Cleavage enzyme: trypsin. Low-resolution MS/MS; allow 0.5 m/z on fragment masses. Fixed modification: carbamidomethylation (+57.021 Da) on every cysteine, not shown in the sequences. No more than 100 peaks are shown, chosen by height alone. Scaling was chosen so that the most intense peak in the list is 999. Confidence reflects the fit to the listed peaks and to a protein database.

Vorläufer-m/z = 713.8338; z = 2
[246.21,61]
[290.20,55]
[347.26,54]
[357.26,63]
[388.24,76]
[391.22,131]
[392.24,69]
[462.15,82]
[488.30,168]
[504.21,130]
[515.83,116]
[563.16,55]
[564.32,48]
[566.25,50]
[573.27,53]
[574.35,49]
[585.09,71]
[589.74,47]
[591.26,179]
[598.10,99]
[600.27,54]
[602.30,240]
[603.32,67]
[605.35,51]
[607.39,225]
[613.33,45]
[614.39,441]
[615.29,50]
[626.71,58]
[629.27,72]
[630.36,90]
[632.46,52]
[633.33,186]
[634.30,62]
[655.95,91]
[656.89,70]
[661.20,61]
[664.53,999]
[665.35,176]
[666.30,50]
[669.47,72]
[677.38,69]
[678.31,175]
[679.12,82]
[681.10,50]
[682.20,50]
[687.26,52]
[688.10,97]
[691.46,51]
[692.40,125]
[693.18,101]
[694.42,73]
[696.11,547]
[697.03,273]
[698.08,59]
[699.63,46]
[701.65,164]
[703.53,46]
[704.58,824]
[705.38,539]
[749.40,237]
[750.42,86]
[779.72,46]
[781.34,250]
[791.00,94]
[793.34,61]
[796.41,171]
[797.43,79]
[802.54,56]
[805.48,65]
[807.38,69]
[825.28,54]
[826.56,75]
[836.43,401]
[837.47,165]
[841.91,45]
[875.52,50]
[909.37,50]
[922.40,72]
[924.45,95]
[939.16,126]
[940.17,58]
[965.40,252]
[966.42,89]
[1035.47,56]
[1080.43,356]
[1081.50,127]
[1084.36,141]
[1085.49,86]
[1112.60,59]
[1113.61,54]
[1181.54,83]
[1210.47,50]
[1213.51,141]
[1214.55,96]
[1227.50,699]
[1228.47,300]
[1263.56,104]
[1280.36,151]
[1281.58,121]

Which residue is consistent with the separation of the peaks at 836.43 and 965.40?
Difference 128.97, in line with glutamate (E) (residue mass 129.04).

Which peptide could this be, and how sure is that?
AQFDESFNNQVK
Confidence: very strong

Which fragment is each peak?
y2+ 246.21
y4+ 488.30
y5+ 602.30
y6+ 749.40
y7+ 836.43
y8+ 965.40
y9+ 1080.43
y10+ 1227.50
y10++ 614.39
b3+ 347.26
b4+ 462.15
b5+ 591.26
b6+ 678.31
b7+ 825.28
b10+ 1181.54
y3-NH3+ 357.26
y10-NH3+ 1210.47
b5-H2O+ 573.27
b6-NH3+ 661.20
b7-H2O+ 807.38
b8-NH3+ 922.40
b9-H2O+ 1035.47
b11-NH3+ 1263.56
a5+ 563.16
p-H2O++ 704.58
y5+ iso1 603.32
b6+ iso1 679.12
y6+ iso1 750.42
y7+ iso1 837.47
y8+ iso1 966.42
y9+ iso1 1081.50
y10+ iso1 1228.47

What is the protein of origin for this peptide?
AAA+ ATPase domain-containing protein (A0A8W8KEP7), residues 323 to 334; number of other genes with the same peptide: 1.

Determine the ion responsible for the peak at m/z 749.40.
At m/z 749.40: y6+, corresponding to the last 6 residues (FNNQVK), charge 1+.

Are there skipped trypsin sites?
There are none.

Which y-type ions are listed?
y2, y4, y5, y6, y7, y8, y9 and y10.